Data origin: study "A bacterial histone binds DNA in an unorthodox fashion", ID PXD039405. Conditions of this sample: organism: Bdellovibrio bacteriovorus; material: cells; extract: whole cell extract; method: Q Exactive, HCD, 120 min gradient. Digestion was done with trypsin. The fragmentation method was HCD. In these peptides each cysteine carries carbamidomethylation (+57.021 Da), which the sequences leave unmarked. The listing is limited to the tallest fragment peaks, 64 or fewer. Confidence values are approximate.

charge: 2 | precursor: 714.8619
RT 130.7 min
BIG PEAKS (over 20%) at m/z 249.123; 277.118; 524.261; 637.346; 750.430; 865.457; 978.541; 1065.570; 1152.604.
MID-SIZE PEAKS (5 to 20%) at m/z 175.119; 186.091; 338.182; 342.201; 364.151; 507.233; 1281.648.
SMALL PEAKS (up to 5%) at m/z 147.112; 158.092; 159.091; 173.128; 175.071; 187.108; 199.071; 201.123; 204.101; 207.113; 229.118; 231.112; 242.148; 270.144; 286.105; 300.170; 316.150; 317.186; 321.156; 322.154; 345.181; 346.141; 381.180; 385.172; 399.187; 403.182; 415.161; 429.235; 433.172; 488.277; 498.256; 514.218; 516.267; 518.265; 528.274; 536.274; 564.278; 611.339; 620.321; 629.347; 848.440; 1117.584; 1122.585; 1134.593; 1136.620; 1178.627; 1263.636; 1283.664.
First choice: FESSLDLLWYR (prob. 99%)
Molecular formula: C68H97N15O19 | Calculated mass: 1427.7085 Da | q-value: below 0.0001 | From protein: MotA/TolQ/ExbB proton channel domain-containing protein (B9G79_12880, A0A1Z3NDG7) | Location: 232-242 | Protein's organism: Bdellovibrio bacteriovorus | Neutral mass: 1427.709 Da
Interpreted peaks:
mz,ion
158.092,y(1)-NH3
159.091,Imm-W
173.128,SL-CO internal
175.071,SS internal
175.119,y(1)
201.123,SL internal
229.118,LD internal
249.123,a(2)
277.118,b(2)
300.170,LW internal
316.150,SLD internal
321.156,y(2)-NH3
338.182,y(2)
342.201,LDL internal
346.141,b(3)-H2O
364.151,b(3)
403.182,SSLD internal
429.235,SLDL internal
433.172,b(4)-H2O
507.233,y(3)-NH3
524.261,y(3)
620.321,y(4)-NH3
637.346,y(4)
750.430,y(5)
865.457,y(6)
978.541,y(7)
1065.570,y(8)
1134.593,y(9)-H2O
1152.604,y(9)
1263.636,y(10)-H2O
1281.648,y(10)